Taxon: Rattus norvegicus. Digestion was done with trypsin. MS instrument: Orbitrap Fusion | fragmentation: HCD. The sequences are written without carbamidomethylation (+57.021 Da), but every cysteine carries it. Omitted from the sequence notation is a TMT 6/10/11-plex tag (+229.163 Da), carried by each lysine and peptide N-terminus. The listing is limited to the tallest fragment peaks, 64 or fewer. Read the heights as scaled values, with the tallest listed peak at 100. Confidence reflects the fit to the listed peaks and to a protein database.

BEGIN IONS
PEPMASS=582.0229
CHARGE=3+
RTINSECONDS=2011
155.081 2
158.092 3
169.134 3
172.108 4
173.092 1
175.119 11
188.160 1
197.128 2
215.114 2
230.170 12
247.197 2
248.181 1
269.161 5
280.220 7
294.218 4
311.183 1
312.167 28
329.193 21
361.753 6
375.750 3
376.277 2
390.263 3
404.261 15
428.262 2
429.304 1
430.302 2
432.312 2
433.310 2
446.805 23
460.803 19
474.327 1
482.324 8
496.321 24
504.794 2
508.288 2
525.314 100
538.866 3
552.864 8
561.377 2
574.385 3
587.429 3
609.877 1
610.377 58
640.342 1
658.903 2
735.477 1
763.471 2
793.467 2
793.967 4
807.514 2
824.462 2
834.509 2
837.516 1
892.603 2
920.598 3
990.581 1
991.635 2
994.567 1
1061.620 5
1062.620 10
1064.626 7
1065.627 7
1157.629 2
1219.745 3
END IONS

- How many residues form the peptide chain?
  12 residues long.

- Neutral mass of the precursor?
  Using (m/z − 1.00728) × 3, the mass is 1743.047 Da.

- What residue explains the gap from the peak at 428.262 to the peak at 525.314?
  Subtraction gives 97.052, which matches the residue mass of proline (P) (97.053).

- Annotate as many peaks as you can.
  y1 (175.119) | y3 (329.193) | y4 (428.262) | y5 (525.314) | y6 (640.342) | y8 (824.462) | y10 (994.567) | y11 (1157.629) | b1 (587.429) | b1++ (294.218) | b2++ (375.750) | b3 (807.514) | b3++ (404.261) | b4 (920.598) | b4++ (460.803) | b5 (991.635) | b5++ (496.321) | b6++ (552.864) | b7 (1219.745) | b7++ (610.377) | b8++ (658.903) | y1-NH3 (158.092) | y2-NH3 (215.114) | y3-H2O (311.183) | y3-NH3 (312.167) | y5-NH3 (508.288) | a4 (892.603) | int(PG) (155.081) | int(PV-CO) (169.134) | int(PV) (197.128) | intact tag (230.170)

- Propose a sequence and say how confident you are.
  KYGLALDPVPGR - 0.99

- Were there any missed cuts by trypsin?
  1 left uncut: after K1.

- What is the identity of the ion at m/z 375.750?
  Identity of m/z 375.750: b2++ - the first 2 residues (KY), charge 2+.

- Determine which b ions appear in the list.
  b1, b2, b3, b4, b5, b6, b7 and b8.

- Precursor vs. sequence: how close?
  A theoretical m/z of 582.0222 puts the error at +1.1 ppm.